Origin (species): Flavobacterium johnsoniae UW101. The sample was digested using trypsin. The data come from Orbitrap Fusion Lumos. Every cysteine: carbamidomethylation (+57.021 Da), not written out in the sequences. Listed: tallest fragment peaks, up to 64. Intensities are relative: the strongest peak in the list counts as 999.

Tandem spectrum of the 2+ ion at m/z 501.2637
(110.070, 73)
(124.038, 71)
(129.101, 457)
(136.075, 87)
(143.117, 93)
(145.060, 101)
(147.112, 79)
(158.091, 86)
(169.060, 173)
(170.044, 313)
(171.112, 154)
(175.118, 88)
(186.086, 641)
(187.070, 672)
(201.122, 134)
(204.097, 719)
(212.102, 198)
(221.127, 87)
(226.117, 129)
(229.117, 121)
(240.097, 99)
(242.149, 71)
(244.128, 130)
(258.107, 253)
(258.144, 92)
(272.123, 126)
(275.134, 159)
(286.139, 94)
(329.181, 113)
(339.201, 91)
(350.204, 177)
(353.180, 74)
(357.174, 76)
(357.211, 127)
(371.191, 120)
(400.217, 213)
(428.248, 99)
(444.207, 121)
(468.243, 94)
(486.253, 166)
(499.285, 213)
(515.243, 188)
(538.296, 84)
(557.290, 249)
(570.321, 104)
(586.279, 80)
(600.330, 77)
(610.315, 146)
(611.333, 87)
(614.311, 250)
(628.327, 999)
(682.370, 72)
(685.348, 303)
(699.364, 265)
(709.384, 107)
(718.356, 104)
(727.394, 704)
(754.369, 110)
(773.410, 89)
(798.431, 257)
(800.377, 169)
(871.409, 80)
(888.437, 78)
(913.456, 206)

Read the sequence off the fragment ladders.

The 2+ precursor at m/z 501.2637 corresponds to a neutral mass of 1000.513 Da.

The y ions, taken from the C-terminus, build up from water plus a proton (19.018):
y2 204.097: +185.079 = a gap that could be A + N, or G + Q
y3 275.134: +71.037 = A
y ion 773.410: +498.276 = a stretch that the mass alone does not identify
y ion 888.437: +115.027 = D
Subtract the last y ion from the whole peptide (MH+): 113.08 = L/I

Take a proton (1.007) as the start and read the b series from the N-terminus:
b2 229.117: +228.110 = a gap that could be D + L/I, or E + V, or M + P
b3 357.211: +128.094 = K
b4 486.253: +129.042 = E
b5 557.290: +71.037 = A
b6 628.327: +71.037 = A
b7 727.394: +99.067 = V
b8 798.431: +71.037 = A
The last b ion falls 185.08 short of MH+ minus water, which corresponds to a gap that could be A + N, or G + Q

That gives LDKEAAVA[gap 185.079]; these steps do not settle the rest. I and L are not distinguished.

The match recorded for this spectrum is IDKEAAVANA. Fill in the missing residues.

185.079: NA, 185.080 by calculation
The whole peptide comes to 1000.519 Da, against 1000.513 measured.

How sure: 0.99
Annotation: 204.10 -> y2, 275.13 -> y3, 773.41 -> y8, 888.44 -> y9, 229.12 -> b2, 357.21 -> b3, 486.25 -> b4, 557.29 -> b5, 628.33 -> b6, 727.39 -> b7, 798.43 -> b8, 186.09 -> y2-H2O, 187.07 -> y2-NH3, 258.11 -> y3-NH3, 357.17 -> y4-NH3, 871.41 -> y9-NH3, 339.20 -> b3-H2O, 468.24 -> b4-H2O, 610.32 -> b6-H2O, 709.38 -> b7-H2O, 201.12 -> a2, 600.33 -> a6, 143.12 -> int AV-CO, 171.11 -> int AV, 242.15 -> int AAV, 244.13 -> int DK, 258.14 -> int KE, 272.12 -> int EAA, 329.18 -> int KEA, 371.19 -> int EAAV, 400.22 -> int KEAA, 444.21 -> int DKEA